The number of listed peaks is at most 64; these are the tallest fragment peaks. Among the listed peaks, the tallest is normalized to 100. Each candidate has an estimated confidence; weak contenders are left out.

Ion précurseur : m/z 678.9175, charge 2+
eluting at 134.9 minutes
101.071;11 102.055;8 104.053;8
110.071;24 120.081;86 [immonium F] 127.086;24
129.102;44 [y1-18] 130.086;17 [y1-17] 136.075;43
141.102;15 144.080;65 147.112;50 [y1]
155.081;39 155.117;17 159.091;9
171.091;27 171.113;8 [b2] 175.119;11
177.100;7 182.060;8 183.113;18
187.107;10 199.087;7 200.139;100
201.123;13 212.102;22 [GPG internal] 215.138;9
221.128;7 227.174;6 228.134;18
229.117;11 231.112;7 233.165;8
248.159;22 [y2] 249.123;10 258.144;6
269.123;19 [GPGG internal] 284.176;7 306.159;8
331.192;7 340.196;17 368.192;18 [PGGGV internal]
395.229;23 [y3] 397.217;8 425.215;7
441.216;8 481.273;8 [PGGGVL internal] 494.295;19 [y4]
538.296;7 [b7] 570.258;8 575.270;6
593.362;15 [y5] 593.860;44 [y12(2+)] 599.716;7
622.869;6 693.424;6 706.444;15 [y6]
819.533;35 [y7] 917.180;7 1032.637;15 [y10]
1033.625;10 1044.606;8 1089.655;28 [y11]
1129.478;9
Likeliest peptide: LGPGGGVLLVVFTK [confident, 99%]
Chemical formula: C65H109N15O16
Intensity explained: 42%
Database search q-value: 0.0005
Measured neutral mass: 1355.820 Da

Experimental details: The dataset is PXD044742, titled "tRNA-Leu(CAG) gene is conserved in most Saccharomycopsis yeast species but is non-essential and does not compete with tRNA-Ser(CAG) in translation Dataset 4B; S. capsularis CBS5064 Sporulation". Sample organism: Saccharomycopsis capsularis. Sample details: strain: CBS 5064; material: cells; treatment: sporulation conditions; medium: YM agar; time: 24 days at 25 °C. Digestion protease: trypsin. Instrument: Q Exactive; fragmentation: HCD.